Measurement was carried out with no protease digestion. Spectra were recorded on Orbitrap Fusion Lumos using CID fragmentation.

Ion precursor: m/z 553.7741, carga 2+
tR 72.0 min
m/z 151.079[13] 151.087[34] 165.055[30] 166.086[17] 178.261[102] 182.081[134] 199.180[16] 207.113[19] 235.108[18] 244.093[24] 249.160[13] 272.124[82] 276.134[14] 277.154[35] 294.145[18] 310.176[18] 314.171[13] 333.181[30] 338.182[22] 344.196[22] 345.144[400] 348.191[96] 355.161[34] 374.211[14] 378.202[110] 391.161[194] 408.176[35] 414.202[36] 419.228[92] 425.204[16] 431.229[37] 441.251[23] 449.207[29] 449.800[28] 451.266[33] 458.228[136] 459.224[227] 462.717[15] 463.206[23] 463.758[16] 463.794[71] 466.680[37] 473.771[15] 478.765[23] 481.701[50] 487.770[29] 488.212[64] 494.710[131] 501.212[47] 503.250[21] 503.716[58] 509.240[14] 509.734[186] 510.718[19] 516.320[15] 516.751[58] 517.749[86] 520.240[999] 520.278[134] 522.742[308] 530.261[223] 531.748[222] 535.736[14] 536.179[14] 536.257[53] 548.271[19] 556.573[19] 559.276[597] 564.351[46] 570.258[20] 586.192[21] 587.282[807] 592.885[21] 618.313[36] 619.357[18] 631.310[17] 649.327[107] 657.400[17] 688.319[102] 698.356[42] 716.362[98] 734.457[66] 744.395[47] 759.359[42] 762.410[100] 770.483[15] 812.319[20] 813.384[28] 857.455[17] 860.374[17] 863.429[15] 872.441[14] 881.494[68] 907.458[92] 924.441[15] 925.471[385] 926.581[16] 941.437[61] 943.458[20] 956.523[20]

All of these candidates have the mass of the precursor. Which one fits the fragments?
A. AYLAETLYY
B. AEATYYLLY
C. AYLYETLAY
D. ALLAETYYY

A; AYLAETLYY. b and y ions that find a matching peak: 13 for A, 3 for B, 6 for C and 4 for D.

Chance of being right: 99%
Fragment matches:
182.08: y1
207.11: a2
235.11: b2
314.17: LAE internal
345.14: y2
348.19: b3
378.20: TLY internal
419.23: b4
458.23: y3
520.28: a5
530.26: b5-H2O
548.27: b5
559.28: y4
631.31: b6-H2O
688.32: y5
744.40: b7-H2O
759.36: y6
762.41: b7
872.44: y7
907.46: b8-H2O
925.47: b8
Likely co-fragmented peptide: NEFPVPEQF/2 at m/z 553.76, with y1 166.09, b2 244.09, y2 294.15, b3 391.16, b4 488.21, y4 520.24, b5 587.28, y6 716.36, y7 863.43, b8 941.44